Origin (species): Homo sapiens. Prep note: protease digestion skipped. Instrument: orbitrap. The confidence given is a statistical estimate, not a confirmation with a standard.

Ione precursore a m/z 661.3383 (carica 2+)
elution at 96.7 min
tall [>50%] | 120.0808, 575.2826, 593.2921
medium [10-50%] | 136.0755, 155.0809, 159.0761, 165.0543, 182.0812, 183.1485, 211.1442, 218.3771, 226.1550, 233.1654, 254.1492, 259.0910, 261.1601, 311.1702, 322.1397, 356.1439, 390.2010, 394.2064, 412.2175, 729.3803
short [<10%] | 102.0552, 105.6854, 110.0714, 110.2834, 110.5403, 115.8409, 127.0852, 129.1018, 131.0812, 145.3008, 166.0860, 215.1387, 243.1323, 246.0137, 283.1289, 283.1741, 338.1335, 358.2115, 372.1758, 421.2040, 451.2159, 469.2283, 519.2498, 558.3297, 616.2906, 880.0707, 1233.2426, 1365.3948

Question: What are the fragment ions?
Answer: 182.0812 [y1], 283.1289 [y2], 593.2921 [y6], 261.1601 [b2], 390.2010 [b3], 519.2498 [b4], 616.2906 [b5], 729.3803 [b6], 322.1397 [y3-H2O], 421.2040 [y4-H2O], 575.2826 [y6-H2O], 233.1654 [a2], 127.0852 [PG-CO internal], 131.0812 [GT-CO internal], 155.0809 [PG internal], 159.0761 [GT internal], 183.1485 [PI-CO internal], 211.1442 [PI internal], 215.1387 [LE-CO internal], 243.1323 [LE internal], 254.1492 [PGV internal], 259.0910 [EE internal], 311.1702 [PGVG internal], 338.1335 [EEP-H2O internal], 356.1439 [EEP internal], 372.1758 [LEE internal], 412.2175 [PGVGT internal], 469.2283 [LEEP internal], 102.0552 [imm(E)], 120.0808 [imm(F)], 136.0755 [imm(Y)]

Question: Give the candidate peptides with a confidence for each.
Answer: FLEEPIPGVGTY
Match confidence: very strong

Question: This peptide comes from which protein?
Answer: H(+)/Cl(-) exchange transporter 5 (CLCN5, P51795), residues 73 to 84.

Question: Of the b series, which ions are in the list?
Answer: b2, b3, b4, b5 and b6.

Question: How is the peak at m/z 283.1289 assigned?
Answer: At m/z 283.1289: y2, corresponding to the last 2 residues (TY), charge 1+.